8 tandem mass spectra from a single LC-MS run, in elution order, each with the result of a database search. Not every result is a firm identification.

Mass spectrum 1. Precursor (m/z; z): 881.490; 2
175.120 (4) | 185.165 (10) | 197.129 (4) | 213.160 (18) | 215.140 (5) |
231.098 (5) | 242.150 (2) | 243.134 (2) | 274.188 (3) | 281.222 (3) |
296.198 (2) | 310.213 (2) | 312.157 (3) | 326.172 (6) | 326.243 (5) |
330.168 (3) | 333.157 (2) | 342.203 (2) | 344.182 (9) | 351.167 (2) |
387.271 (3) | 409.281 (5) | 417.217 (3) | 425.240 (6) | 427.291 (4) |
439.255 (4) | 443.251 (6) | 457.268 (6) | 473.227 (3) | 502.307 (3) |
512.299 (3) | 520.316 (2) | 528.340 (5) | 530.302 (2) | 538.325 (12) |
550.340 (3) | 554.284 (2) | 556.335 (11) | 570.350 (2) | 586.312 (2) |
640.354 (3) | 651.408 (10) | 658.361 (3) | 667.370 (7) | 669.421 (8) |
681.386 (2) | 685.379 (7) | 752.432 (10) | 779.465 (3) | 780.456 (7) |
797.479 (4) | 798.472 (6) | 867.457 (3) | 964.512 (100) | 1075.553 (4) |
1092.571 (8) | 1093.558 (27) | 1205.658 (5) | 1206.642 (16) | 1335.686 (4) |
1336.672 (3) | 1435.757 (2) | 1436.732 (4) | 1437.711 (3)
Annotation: 175.120 -> y1 +R, 274.188 -> y2 +V, 387.271 -> y3 +I, 550.340 -> y4 +Y, 752.432 -> y6 +TT, 867.457 -> y7 +D, 964.512 -> y8 +P, 1093.558 -> y9 +Q(+0.98), 1206.642 -> y10 +L, 1335.686 -> y11 +E, 1436.732 -> y12 +T, 213.160 -> b2 +VL, 326.243 -> b3 +L, 427.291 -> b4 +T, 556.335 -> b5 +E, 669.421 -> b6 +L, 798.472 -> b7 +Q(+0.98), 1075.553 -> y9-H2O, 409.281 -> b4-H2O, 538.325 -> b5-H2O, 651.408 -> b6-H2O, 780.456 -> b7-H2O, 185.165 -> a2, 528.340 -> a5, 197.129 -> internal LT-H2O, 215.140 -> internal LT, 231.098 -> internal TE, 243.134 -> internal EL, 326.172 -> internal LTE-H2O, 344.182 -> internal LTE, 457.268 -> internal LLTE, 473.227 -> internal TELQ(+0.98)
Proposed sequence: VLLTELQ(+0.98)PDTTYIVR (confidence 99%)
Formula: C80H132N18O26; Taxon: Homo sapiens; Order not shown by the fragments: V1-L2

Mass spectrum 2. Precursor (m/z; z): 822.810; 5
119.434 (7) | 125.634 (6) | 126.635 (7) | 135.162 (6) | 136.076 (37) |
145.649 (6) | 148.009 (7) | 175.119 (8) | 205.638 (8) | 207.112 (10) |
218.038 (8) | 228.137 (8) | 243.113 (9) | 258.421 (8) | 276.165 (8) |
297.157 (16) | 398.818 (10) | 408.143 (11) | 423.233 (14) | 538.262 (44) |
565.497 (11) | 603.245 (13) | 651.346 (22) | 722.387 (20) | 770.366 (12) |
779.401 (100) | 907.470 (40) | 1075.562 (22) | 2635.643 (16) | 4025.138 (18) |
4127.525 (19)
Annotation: 175.119 -> y1 +R, 276.165 -> y2 +T, 423.233 -> y3 +F, 538.262 -> y4 +D, 651.346 -> y5 +L, 722.387 -> y6 +A, 779.401 -> y7 +G, 907.470 -> y8 +Q, 1075.562 -> y10 +PA, 297.157 -> internal PAQ, 408.143 -> internal YED, 136.076 -> immonium Y
Proposed sequence: DRATDVDREDKLWLKPYVDLQAYEDPAQGALDFTR (confidence 90%)
Formula: C182H277N49O60; Taxon: Homo sapiens; Order not shown by the fragments: D1-D25, P26-A27

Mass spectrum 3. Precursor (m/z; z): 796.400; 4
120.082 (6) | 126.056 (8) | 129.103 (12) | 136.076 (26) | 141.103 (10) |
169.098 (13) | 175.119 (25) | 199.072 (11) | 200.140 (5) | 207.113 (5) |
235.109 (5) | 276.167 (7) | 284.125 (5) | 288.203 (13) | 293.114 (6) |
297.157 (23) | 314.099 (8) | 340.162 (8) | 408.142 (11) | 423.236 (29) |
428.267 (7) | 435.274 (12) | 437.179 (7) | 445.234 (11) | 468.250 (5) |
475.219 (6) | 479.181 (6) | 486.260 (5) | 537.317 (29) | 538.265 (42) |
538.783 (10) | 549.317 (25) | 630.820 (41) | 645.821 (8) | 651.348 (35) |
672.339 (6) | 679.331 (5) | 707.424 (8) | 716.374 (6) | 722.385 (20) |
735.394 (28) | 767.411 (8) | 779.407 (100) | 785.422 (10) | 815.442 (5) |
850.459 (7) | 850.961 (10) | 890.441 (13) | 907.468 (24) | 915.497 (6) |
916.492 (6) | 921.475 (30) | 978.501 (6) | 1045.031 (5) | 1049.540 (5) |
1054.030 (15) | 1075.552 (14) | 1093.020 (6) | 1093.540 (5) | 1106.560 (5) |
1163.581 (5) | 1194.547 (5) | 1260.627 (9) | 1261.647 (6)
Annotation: 175.119 -> y1 +R, 276.167 -> y2 +T, 423.236 -> y3 +F, 538.265 -> y4 +D, 651.348 -> y5 +L, 722.385 -> y6 +A, 779.407 -> y7 +G, 907.468 -> y8 +Q, 978.501 -> y9 +A, 1075.552 -> y10 +P, 486.260 -> b4, 672.339 -> b5 +W, 785.422 -> b6 +L, 850.459 -> b14++, 1054.030 -> b17++ +YED, 890.441 -> y8-NH3, 445.234 -> y8-H2O++, 468.250 -> b4-H2O, 767.411 -> b6-H2O, 1045.031 -> b17-H2O++, 1093.540 -> b18-H2O++, 141.103 -> internal PA-CO, 169.098 -> internal PA, 207.113 -> internal AY-CO, 235.109 -> internal AY, 284.125 -> internal DPA, 293.114 -> internal YE, 297.157 -> internal PAQ, 408.142 -> internal YED, 428.267 -> internal KLW, 475.219 -> internal PYVD, 479.181 -> internal AYED, 120.082 -> immonium F, 136.076 -> immonium Y, 850.961 -> b14++ iso1
Proposed sequence: EDKLWLKPYVDLQAYEDPAQGALDFTR as its M+1 isotope (confidence 80%) / EDKLWLKPYVDLQ(+0.98)AYEDPAQGALDFTR (confidence 10%)
Taxon: Homo sapiens

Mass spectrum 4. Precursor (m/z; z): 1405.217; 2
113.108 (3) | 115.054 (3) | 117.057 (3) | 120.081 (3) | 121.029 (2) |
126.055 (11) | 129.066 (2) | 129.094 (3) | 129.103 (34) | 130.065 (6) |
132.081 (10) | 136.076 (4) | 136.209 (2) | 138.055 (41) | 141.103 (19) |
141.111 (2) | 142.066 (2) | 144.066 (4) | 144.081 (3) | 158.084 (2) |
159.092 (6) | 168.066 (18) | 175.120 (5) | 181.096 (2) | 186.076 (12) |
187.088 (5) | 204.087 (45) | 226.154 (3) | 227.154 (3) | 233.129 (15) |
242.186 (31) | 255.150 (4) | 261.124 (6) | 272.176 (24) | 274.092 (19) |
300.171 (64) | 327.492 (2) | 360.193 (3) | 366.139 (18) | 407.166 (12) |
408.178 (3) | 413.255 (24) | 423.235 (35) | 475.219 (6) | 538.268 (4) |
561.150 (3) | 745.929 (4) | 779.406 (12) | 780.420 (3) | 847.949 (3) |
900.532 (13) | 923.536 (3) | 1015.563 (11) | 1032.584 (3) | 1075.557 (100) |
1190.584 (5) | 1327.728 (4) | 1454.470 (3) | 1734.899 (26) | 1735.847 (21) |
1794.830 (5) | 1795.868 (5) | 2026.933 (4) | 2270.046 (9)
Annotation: 175.120 -> y1 +R, 423.235 -> y3 +FT, 538.268 -> y4 +D, 779.406 -> y7 +GAL, 1075.557 -> y10 +PAQ, 1190.584 -> y11 +D, 300.171 -> b2 +LW, 413.255 -> b3 +L, 900.532 -> b7, 1015.563 -> b8 +D, 1327.728 -> b11 +LQA, 272.176 -> a2, 129.066 -> internal GA, 226.154 -> internal KP, 233.129 -> internal PY-CO, 242.186 -> internal LK, 261.124 -> internal PY, 360.193 -> internal PYV, 475.219 -> internal PYVD, 120.081 -> immonium F, 136.076 -> immonium Y, 159.092 -> immonium W
Proposed sequence: LWLKPYVDLQAYEDPAQGALDFTR (confidence 90%)
Formula: C131H193N31O38; Taxon: Homo sapiens; Order not shown by the fragments: L1-W2, K4-V7, L9-A11, Y12-E13, P15-Q17, G18-L20, F22-T23

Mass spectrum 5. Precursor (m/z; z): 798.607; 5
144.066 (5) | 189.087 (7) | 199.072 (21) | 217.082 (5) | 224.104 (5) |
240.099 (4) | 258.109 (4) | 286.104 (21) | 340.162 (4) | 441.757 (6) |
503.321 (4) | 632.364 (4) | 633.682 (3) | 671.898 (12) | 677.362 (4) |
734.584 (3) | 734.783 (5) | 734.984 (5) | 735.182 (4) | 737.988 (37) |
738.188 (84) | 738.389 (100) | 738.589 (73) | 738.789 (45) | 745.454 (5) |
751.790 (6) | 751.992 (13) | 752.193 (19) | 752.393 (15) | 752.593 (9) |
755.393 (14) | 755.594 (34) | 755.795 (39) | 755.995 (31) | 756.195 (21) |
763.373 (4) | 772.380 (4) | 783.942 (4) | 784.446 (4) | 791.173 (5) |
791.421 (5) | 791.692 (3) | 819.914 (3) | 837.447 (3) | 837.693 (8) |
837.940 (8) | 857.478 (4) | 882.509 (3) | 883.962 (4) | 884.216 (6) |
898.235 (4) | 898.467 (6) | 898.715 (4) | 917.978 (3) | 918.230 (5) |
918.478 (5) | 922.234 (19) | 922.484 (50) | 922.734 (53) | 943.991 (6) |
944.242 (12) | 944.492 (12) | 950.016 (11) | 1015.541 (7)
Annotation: 503.321 -> y5, 632.364 -> y6 +E, 745.454 -> y7 +L, 882.509 -> y8 +H, 441.757 -> y8++, 671.898 -> y12++, 783.942 -> y14++ +SH, 857.478 -> y15++ +F, 950.016 -> y17++ +GQ, 633.682 -> y17+++, 1015.541 -> y18++ +M, 677.362 -> y18+++, 737.988 -> y32^5, 755.393 -> y33^5 +S, 217.082 -> b2 +DT, 199.072 -> b2-H2O, 286.104 -> b3-H2O, 189.087 -> a2, 738.188 -> y32^5 iso1, 738.389 -> y32^5 iso2, 738.589 -> y32^5 iso3, 755.594 -> y33^5 iso1, 755.795 -> y33^5 iso2, 755.995 -> y33^5 iso3, 784.446 -> y14++ iso1
Proposed sequence: DTSPGGQWWNFLREATIMGQFSHPHILHLEGVVTK (confidence 90%)
Formula: C182H270N50O50S; Taxon: Homo sapiens; Order not shown by the fragments: D1-T2, P4-I17, G19-Q20, S22-H23, P24-L27, G31-K35

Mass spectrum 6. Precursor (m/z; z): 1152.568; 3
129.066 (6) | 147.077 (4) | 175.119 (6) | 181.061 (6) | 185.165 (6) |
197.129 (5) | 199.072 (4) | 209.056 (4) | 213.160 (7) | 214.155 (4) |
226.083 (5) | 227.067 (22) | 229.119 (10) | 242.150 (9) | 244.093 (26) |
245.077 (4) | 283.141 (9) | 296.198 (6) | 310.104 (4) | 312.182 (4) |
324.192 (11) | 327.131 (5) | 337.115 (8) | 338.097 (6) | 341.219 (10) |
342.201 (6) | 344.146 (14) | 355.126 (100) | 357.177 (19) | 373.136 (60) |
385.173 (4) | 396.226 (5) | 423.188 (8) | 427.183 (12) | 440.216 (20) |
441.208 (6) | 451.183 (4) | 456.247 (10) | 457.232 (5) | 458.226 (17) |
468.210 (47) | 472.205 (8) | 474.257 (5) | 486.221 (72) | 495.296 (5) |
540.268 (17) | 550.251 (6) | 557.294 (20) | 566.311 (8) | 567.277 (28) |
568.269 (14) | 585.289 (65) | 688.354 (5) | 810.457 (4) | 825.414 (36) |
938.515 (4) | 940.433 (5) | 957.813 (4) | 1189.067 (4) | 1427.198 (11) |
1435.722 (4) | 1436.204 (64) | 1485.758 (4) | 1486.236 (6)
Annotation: 175.119 -> y1 +R, 312.182 -> y2 +H, 688.354 -> y5 +NYV, 825.414 -> y6 +H, 940.433 -> y7 +N(+0.98), 1189.067 -> y21++, 1436.204 -> y26++, 245.077 -> b2 +ED, 373.136 -> b3 +Q, 486.221 -> b4 +L, 585.289 -> b5 +V, 1427.198 -> y26-H2O++, 227.067 -> b2-H2O, 355.126 -> b3-H2O, 468.210 -> b4-H2O, 567.277 -> b5-H2O, 568.269 -> b5-NH3, 458.226 -> a4, 557.294 -> a5, 185.165 -> internal LV-CO, 197.129 -> internal VP, 213.160 -> internal LV, 214.155 -> internal QL-CO, 242.150 -> internal QL, 244.093 -> internal DQ, 283.141 -> internal PGQ, 341.219 -> internal QLV, 357.177 -> internal DQL, 396.226 -> internal PGQL, 456.247 -> internal DQLV, 495.296 -> internal PGQLV
Proposed sequence: EDQLVPGQLVAMLQGIASGMNYLSN(+0.98)HNYVHR (confidence 85%) / another sequence or form (confidence 15%)
Formula: C150H235N43O47S2; Taxon: Homo sapiens; Order not shown by the fragments: E1-D2, P6-V10, A11-S24, N27-V29

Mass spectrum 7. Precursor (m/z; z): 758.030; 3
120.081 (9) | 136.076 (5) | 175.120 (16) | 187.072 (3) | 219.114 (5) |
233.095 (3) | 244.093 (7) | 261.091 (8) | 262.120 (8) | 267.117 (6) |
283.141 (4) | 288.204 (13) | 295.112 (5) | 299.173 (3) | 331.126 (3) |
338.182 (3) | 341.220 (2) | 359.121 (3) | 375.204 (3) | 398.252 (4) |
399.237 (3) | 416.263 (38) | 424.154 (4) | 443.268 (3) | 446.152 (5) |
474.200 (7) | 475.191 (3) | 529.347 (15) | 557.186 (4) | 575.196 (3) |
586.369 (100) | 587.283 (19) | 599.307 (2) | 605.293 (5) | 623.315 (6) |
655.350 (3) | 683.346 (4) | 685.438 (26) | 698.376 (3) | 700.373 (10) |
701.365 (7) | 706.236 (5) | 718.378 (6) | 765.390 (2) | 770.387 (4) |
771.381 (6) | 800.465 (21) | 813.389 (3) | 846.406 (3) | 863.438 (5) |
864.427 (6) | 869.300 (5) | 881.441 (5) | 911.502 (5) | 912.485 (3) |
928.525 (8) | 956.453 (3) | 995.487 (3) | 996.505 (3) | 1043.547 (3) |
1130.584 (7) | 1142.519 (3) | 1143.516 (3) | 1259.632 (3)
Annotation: 175.120 -> y1 +R, 288.204 -> y2 +L, 416.263 -> y3 +Q, 529.347 -> y4 +I, 586.369 -> y5 +G, 685.438 -> y6 +V, 800.465 -> y7 +D, 928.525 -> y8 +Q, 1043.547 -> y9 +D, 1130.584 -> y10 +S, 1259.632 -> y11 +E, 605.293 -> b5, 718.378 -> b6 +L, 881.441 -> b7 +Y, 398.252 -> y3-H2O, 399.237 -> y3-NH3, 911.502 -> y8-NH3, 474.200 -> b4-H2O, 587.283 -> b5-H2O, 700.373 -> b6-H2O, 863.438 -> b7-H2O, 233.095 -> internal ME-CO, 244.093 -> internal DQ, 261.091 -> internal ME, 262.120 -> internal FN, 267.117 -> internal YM-CO, 295.112 -> internal YM, 299.173 -> internal GIQ, 331.126 -> internal SDQ, 341.220 -> internal NLL, 359.121 -> internal DQD, 375.204 -> internal FNL, 424.154 -> internal YME, 446.152 -> internal SDQD, 120.081 -> immonium F, 136.076 -> immonium Y
Proposed sequence: ETFNLLYMESDQDVGIQLR as its M+1 isotope (confidence 90%)
Formula: C99H155N25O34S; Taxon: Homo sapiens; Order not shown by the fragments: E1-L5

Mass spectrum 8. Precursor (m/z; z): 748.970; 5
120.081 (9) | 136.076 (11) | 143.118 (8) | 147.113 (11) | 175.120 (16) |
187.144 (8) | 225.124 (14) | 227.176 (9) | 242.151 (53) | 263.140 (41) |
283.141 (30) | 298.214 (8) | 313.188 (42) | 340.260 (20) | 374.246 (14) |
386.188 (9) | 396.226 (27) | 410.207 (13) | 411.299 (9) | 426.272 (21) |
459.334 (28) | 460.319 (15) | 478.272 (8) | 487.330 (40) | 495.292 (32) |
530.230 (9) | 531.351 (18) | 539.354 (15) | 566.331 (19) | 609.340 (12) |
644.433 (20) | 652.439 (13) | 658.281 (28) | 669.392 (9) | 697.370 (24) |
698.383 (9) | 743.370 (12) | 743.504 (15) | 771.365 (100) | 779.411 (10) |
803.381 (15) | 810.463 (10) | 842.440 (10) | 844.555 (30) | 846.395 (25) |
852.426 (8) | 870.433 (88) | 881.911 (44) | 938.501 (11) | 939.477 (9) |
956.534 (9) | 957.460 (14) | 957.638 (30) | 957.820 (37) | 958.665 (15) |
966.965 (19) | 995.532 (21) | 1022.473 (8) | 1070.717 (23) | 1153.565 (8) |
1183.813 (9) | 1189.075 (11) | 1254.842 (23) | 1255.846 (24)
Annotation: 175.120 -> y1 +R, 846.395 -> y14++, 881.911 -> y15++ +A, 966.965 -> y17++ +GI, 957.820 -> y26+++, 530.230 -> b4, 658.281 -> b5 +Q, 771.365 -> b6 +L, 386.188 -> b6++, 870.433 -> b7 +V, 1153.565 -> b10 +PGQ(+0.98), 1022.473 -> y18-NH3++, 852.426 -> b7-H2O, 743.370 -> a6, 842.440 -> a7, 242.151 -> internal GIA, 136.076 -> immonium Y
Proposed sequence: EREDQLVPGQ(+0.98)LVAMLQGIASGMNYLSNHNYVHR (confidence 45%) / EREDQLVPGQLVAMLQ(+0.98)GIASGMNYLSNHNYVHR (confidence 40%) / another sequence or form (confidence 15%)
Taxon: Homo sapiens

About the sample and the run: The sample under study is from Homo sapiens. The digest was prepared with trypsin. MS2 fragmentation method: HCD.